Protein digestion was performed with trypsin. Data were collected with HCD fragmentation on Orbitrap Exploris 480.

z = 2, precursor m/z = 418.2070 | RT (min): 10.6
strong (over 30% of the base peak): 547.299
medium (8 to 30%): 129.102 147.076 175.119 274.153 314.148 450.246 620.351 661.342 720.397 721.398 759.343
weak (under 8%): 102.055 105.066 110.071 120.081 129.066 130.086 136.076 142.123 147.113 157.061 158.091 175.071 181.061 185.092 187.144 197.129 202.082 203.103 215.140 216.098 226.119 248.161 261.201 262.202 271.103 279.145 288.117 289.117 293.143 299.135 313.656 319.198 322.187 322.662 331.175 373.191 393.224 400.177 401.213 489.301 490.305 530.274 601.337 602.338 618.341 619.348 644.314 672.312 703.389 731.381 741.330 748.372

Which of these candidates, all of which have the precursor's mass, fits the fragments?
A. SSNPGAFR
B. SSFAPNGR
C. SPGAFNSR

Choose A, SSNPGAFR.

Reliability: confident
Ion assignments: 120.081: immonium F, 129.066: internal-GA, 147.076: a2, 157.061: b2-H2O, 158.091: y1-NH3, 175.071: b2, 175.119: y1, 202.082: internal-SN, 226.119: internal-PGA, 271.103: b3-H2O, 274.153: y5++, 289.117: b3, 299.135: internal-SNP, 322.187: y2, 322.662: y6-NH3++, 331.175: y6++, 393.224: y3, 450.246: y4, 530.274: y5-NH3, 547.299: y5, 644.314: y6-NH3, 661.342: y6, 748.372: y7